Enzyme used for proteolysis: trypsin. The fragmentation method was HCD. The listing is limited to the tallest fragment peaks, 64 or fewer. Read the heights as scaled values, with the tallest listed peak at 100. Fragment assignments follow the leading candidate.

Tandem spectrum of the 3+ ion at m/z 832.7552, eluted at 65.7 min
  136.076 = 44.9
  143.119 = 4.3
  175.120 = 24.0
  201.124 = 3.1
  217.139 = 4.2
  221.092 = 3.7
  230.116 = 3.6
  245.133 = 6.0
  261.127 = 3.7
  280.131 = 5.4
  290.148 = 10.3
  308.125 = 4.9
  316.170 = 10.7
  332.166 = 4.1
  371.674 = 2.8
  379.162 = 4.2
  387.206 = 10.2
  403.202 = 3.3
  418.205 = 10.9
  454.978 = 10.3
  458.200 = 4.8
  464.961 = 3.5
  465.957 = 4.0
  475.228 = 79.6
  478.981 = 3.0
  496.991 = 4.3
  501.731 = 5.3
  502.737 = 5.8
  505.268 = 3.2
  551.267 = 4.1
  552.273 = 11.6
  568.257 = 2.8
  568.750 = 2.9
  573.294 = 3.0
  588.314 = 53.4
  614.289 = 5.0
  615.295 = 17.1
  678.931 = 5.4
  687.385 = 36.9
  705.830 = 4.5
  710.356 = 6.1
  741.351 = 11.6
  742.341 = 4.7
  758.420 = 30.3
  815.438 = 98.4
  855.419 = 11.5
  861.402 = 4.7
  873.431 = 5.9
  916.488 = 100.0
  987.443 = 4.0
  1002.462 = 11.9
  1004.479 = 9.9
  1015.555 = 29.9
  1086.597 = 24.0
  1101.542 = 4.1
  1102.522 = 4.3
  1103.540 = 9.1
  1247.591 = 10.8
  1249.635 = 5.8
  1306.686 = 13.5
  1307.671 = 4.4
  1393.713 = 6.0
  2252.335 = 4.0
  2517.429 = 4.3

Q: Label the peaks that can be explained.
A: 136.076 (immonium Y), 175.120 (y1), 201.124 (internal VT), 217.139 (internal LM-CO), 221.092 (internal GY), 230.116 (internal TGA), 245.133 (internal LM), 261.127 (b2), 290.148 (y2), 308.125 (internal SGY), 332.166 (b3), 379.162 (internal SGYA), 403.202 (b4), 418.205 (y3), 458.200 (y4-NH3), 475.228 (y4), 588.314 (y5), 687.385 (y6), 742.341 (b7-H2O), 758.420 (y7), 815.438 (y8), 855.419 (b8-H2O), 873.431 (b8), 916.488 (y9), 987.443 (b9-NH3), 1004.479 (b9), 1015.555 (y10), 1086.597 (y11), 1103.540 (b10), 1247.591 (b12), 1306.686 (y13), 1393.713 (y14)

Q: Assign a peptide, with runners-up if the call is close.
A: M[+15.9949]LAAWNGLMVSGYAVTGAVLGQDR
P(correct): 98%

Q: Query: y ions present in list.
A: y1, y2, y3, y4, y5, y6, y7, y8, y9, y10, y11, y13 and y14.

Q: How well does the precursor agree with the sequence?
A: Error in ppm: +5.5 (calculated m/z 832.7506).